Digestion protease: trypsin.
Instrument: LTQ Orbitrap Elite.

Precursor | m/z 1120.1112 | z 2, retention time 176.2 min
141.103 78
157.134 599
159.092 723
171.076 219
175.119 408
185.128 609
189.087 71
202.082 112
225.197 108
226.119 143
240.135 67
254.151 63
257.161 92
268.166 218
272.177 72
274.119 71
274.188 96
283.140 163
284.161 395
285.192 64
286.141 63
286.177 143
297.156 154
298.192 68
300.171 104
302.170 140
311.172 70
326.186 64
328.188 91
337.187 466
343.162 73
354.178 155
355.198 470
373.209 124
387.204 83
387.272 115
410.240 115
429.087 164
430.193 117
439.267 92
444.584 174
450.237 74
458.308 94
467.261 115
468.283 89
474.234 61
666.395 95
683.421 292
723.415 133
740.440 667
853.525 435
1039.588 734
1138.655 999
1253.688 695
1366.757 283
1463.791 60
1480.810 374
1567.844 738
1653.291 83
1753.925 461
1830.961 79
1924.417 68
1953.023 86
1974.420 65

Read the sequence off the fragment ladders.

The precursor has m/z 1120.1112 and charge 2+, which gives a neutral mass of 2238.208 Da.

y ladder as read from the C-terminus, with water plus a proton (19.018) as the base:
y1 175.119: +156.101 = R
y2 274.188: +99.069 = V
y3 387.272: +113.084 = L/I
y4 458.308: +71.036 = A
y6 683.421: +225.113 = a gap that could be P + Q
y7 740.440: +57.019 = G
y8 853.525: +113.085 = L/I
y 1039.588: +186.063 = a gap that could be W, or A + D, or E + G
y 1138.655: +99.067 = V
y 1253.688: +115.033 = D
y 1366.757: +113.069 = L/I
y 1480.810: +114.053 = N
y 1567.844: +87.034 = S
y 1753.925: +186.081 = W
Last y -> MH+ (whole peptide): 485.29 = a gap (residues unknown)

b series, read from the N-terminus, beginning at a proton (1.007):
b2 185.128: +184.121 = a gap that could be A + L/I
b3 286.177: +101.049 = T
b4 373.209: +87.032 = S

Joining the ladders at b 373.209 and y 1753.925: 113.09 = L/I

Combined: (184.121 Da)TSLWSNLDV(186.063 Da)LG(225.113 Da)ALVR. These steps give only the mass of each gap. Leu and Ile weigh the same, so both are written L.

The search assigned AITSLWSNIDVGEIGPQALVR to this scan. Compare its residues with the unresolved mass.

184.121 = AI (calculated 184.121)
186.063 = GE (calculated 186.064)
225.113 = PQ (calculated 225.111)
The whole peptide comes to 2238.201 Da, against 2238.208 measured.

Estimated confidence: very high
Peak labels: 157.134 a2; 159.092 W immonium; 171.076 int TS-H2O; 175.119 y1; 185.128 b2; 189.087 int TS; 202.082 int SN; 226.119 int PQ; 257.161 y2-NH3; 268.166 b3-H2O; 272.177 int LW-CO; 274.119 int WS; 274.188 y2; 283.140 int GPQ; 284.161 int ITS-H2O; 286.141 int VGE; 286.177 b3; 297.156 int PQA; 300.171 int LW; 302.170 int ITS; 328.188 int IDV; 343.162 int NID; 354.178 int GPQA; 355.198 b4-H2O; 373.209 b4; 387.204 int SLW; 387.272 y3; 410.240 int PQAL; 430.193 int SNID; 458.308 y4; 468.283 b5-H2O; 474.234 int SLWS; 666.395 y6-NH3; 683.421 y6; 723.415 y7-NH3; 740.440 y7; 853.525 y8; 1039.588 y10; 1138.655 y11; 1253.688 y12; 1366.757 y13; 1463.791 y14-NH3; 1480.810 y14; 1567.844 y15; 1753.925 y16